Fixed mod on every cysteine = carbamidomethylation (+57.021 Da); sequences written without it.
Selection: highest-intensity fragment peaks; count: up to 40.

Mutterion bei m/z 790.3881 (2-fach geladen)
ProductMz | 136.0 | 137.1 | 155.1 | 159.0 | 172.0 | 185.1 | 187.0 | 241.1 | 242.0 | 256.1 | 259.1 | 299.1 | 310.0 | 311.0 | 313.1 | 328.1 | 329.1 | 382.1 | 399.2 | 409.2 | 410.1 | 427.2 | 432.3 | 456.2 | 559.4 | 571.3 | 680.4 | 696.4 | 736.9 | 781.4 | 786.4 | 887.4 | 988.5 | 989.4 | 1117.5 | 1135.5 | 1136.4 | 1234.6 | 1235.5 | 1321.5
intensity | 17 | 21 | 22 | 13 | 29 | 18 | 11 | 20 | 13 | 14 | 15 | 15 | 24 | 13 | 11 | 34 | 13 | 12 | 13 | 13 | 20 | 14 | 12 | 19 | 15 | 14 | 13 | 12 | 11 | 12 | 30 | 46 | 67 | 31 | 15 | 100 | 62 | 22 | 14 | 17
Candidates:
1. NGSSVFTTSQDSTLK[+8.0142]: 99%
Chemical formula: C59[13C]6H106N16[15N]2O27 | Calculated monoisotopic mass: 1578.7617 Da | Bonds covered: 10 of 14 | From protein: Protein FAN (NSMAF, Q92636) | Protein positions: 641-655 | Taxon: Homo sapiens | Precursor neutral mass: 1578.762 Da
Fragment assignments:
| m/z | ion |
|---|---|
| 137.1 | y1-H2O |
| 155.1 | y1 |
| 172.0 | b2 |
| 241.1 | b3-H2O |
| 259.1 | b3 |
| 328.1 | b4-H2O |
| 427.2 | b5-H2O |
| 456.2 | y4 |
| 559.4 | y10-H2O²⁺ |
| 571.3 | y5 |
| 781.4 | precursor-H2O²⁺ |
| 786.4 | y7 |
| 887.4 | y8 |
| 988.5 | y9 |
| 989.4 | y9 iso1 |
| 1117.5 | y10-H2O |
| 1135.5 | y10 |
| 1136.4 | y10 iso1 |
| 1234.6 | y11 |
| 1235.5 | y11 iso1 |
| 1321.5 | y12 |

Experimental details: The sample originates from Homo sapiens. MS used: Orbitrap Fusion. Fragment masses are of low resolution, good to about 0.5 m/z.